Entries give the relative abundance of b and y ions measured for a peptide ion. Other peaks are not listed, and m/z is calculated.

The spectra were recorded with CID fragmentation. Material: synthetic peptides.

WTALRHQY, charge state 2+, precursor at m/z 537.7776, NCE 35
182.081, 9 (y1)
288.134, 11 (b2)
310.140, 17 (y2)
359.171, 6 (b3)
383.211, 10 (b6++)
394.214, 20 (y6++)
444.738, 79 (y7++)
447.199, 100 (y3)
472.255, 11 (b4)
603.300, 18 (y4)
628.357, 16 (b5)
716.384, 20 (y5)
765.415, 48 (b6)
787.421, 65 (y6)
888.469, 25 (y7)
893.474, 7 (b7)

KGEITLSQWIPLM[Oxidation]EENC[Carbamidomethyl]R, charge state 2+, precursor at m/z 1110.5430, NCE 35
428.250, 1 (b4)
449.193, 1 (y3)
529.298, 1 (b5)
578.235, 4 (y4)
642.382, 7 (b6)
707.278, 4 (y5)
729.414, 4 (b7)
746.340, 3 (y11++)
854.313, 4 (y6)
857.473, 8 (b8)
943.472, 3 (b16++)
953.464, 3 (y15++)
967.397, 4 (y7)
1023.487, 3 (b17++)
1043.552, 18 (b9)
1046.495, 18 (y17++)
1064.450, 100 (y8)
1156.636, 59 (b10)
1177.534, 16 (y9)
1363.613, 12 (y10)
1366.773, 3 (b12)
1491.672, 5 (y11)
1513.808, 3 (b13)
1578.704, 12 (y12)
1691.788, 4 (y13)
1771.894, 1 (b15)
1792.836, 4 (y14)

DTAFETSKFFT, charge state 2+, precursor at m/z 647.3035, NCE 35
267.134, 16 (y2)
288.119, 3 (b3)
414.202, 5 (y3)
435.187, 7 (b4)
440.706, 4 (b8++)
514.240, 17 (b9++)
539.266, 4 (y9++)
542.297, 7 (y4)
564.230, 12 (b5)
587.774, 100 (b10++)
589.790, 2 (y10++)
629.329, 33 (y5)
665.278, 6 (b6)
730.377, 15 (y6)
752.310, 7 (b7)
859.420, 16 (y7)
880.405, 22 (b8)
1006.488, 8 (y8)
1027.473, 73 (b9)
1077.525, 3 (y9)
1174.542, 31 (b10)

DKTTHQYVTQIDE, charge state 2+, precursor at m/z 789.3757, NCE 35
263.087, 3 (y2)
345.177, 2 (b3)
356.175, 2 (b6++)
376.171, 6 (y3)
446.225, 1 (b4)
487.241, 5 (b8++)
504.230, 4 (y4)
583.283, 14 (b5)
601.794, 36 (b10++)
605.278, 17 (y5)
658.336, 80 (b11++)
667.815, 2 (y11++)
704.346, 7 (y6)
711.342, 16 (b6)
715.849, 100 (b12++)
731.862, 9 (y12++)
867.409, 9 (y7)
874.405, 12 (b7)
973.474, 49 (b8)
995.468, 5 (y8)
1074.521, 13 (b9)
1132.527, 3 (y9)
1202.580, 20 (b10)
1233.575, 2 (y10)
1315.664, 4 (b11)
1334.622, 2 (y11)

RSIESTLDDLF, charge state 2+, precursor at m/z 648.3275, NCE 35
279.170, 4 (y2)
357.224, 3 (b3)
394.197, 4 (y3)
451.733, 2 (b8++)
486.267, 12 (b4)
509.224, 42 (y4)
565.788, 100 (b10++)
573.299, 6 (b5)
622.308, 4 (y5)
674.347, 7 (b6)
723.356, 3 (y6)
787.431, 18 (b7)
810.388, 4 (y7)
902.458, 9 (b8)
939.431, 2 (y8)
1017.485, 61 (b9)
1130.569, 29 (b10)

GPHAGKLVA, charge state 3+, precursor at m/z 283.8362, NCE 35
90.055, 5 (y1)
155.081, 2 (b2)
189.123, 2 (y2)
210.603, 2 (b5++)
274.651, 17 (b6++)
292.140, 2 (b3)
302.207, 10 (y3)
331.193, 6 (b7++)
348.214, 9 (y7++)
363.178, 1 (b4)
380.727, 100 (b8++)
396.740, 15 (y8++)
548.294, 1 (b6)

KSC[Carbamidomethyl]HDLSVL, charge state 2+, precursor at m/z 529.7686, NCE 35
231.170, 4 (y2)
318.202, 1 (y3)
371.171, 5 (b6++)
414.687, 15 (b7++)
431.286, 2 (y4)
464.221, 100 (b8++)
513.224, 3 (b4)
628.251, 5 (b5)
683.372, 2 (y6)
741.335, 11 (b6)
828.367, 14 (b7)
927.435, 5 (b8)
930.435, 3 (y8)

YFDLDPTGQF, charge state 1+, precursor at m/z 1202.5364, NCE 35
426.166, 1 (b3)
452.214, 2 (y4)
549.267, 74 (y5)
654.277, 7 (b5)
664.294, 20 (y6)
777.378, 4 (y7)
852.377, 11 (b7)
892.405, 4 (y8)
909.399, 18 (b8)
1037.457, 100 (b9)

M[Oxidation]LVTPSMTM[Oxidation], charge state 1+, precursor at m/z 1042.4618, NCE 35
398.141, 2 (y3)
461.243, 2 (b4)
485.173, 1 (y4)
582.226, 100 (y5)
645.328, 2 (b6)
683.274, 52 (y6)
776.368, 9 (b7)
782.342, 8 (y7)
877.416, 11 (b8)

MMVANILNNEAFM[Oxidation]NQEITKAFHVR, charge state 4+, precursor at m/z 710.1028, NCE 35
263.088, 7 (b2)
362.157, 7 (b3)
411.246, 1 (y3)
433.194, 4 (b4)
448.246, 2 (y11+++)
486.293, 2 (y8++)
497.258, 2 (y12+++)
546.280, 10 (y13+++)
547.237, 5 (b5)
550.814, 2 (y9++)
558.315, 2 (y4)
569.959, 8 (y14+++)
612.974, 2 (y15+++)
614.844, 5 (y10++)
629.352, 2 (y5)
650.988, 9 (y16+++)
660.321, 17 (b6)
671.865, 10 (y11++)
689.002, 20 (y17+++)
726.697, 47 (y18+++)
745.383, 18 (y12++)
757.447, 3 (y6)
764.392, 14 (y19+++)
773.405, 4 (b7)
802.406, 32 (y20+++)
818.917, 39 (y13++)
826.085, 56 (y21+++)
854.435, 60 (y14++)
855.408, 11 (b22+++)
858.494, 2 (y7)
859.108, 100 (y22+++)
887.448, 4 (b8)
888.431, 2 (b23+++)
902.788, 19 (y23+++)
918.957, 10 (y15++)
971.578, 1 (y8)
975.978, 13 (y16++)
1001.491, 2 (b9)
1033.000, 19 (y17++)
1089.542, 7 (y18++)
1130.533, 2 (b10)
1201.570, 3 (b11)

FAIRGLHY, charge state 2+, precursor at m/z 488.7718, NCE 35
182.081, 6 (y1)
219.113, 3 (b2)
319.140, 11 (y2)
329.705, 2 (b6++)
379.719, 4 (y6++)
398.235, 100 (b7++)
415.238, 3 (y7++)
545.319, 1 (b5)
645.347, 3 (y5)
658.404, 26 (b6)
758.431, 7 (y6)
795.462, 12 (b7)
829.468, 1 (y7)

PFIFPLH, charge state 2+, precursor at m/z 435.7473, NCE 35
156.077, 18 (y1)
245.128, 63 (b2)
269.161, 2 (y2)
313.687, 2 (y5++)
358.213, 33 (b3)
366.214, 28 (y3)
387.221, 2 (y6++)
505.281, 9 (b4)
513.282, 49 (y4)
602.334, 2 (b5)
626.366, 100 (y5)
715.418, 21 (b6)
773.434, 18 (y6)

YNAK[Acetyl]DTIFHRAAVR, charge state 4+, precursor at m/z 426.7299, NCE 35
175.119, 3 (y1)
191.459, 1 (y5+++)
260.132, 1 (b4++)
278.114, 13 (b2)
286.685, 12 (y5++)
317.645, 1 (b5++)
323.863, 4 (y8+++)
345.224, 3 (y3)
349.151, 3 (b3)
355.214, 12 (y6++)
357.545, 29 (y9+++)
368.169, 6 (b6++)
395.888, 5 (y10+++)
416.262, 6 (y4)
428.749, 3 (y7++)
452.590, 11 (y11+++)
453.898, 1 (b11+++)
476.269, 100 (y12+++)
485.291, 14 (y8++)
514.283, 45 (y13+++)
519.256, 4 (b4)
535.815, 9 (y9++)
593.328, 13 (y10++)
634.283, 6 (b5)
678.381, 3 (y11++)
735.331, 7 (b6)
848.415, 1 (b7)

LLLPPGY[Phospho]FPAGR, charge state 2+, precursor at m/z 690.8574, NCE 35
521.231, 100 (y9++)
577.773, 8 (y10++)
944.403, 2 (y8)
1041.455, 6 (y9)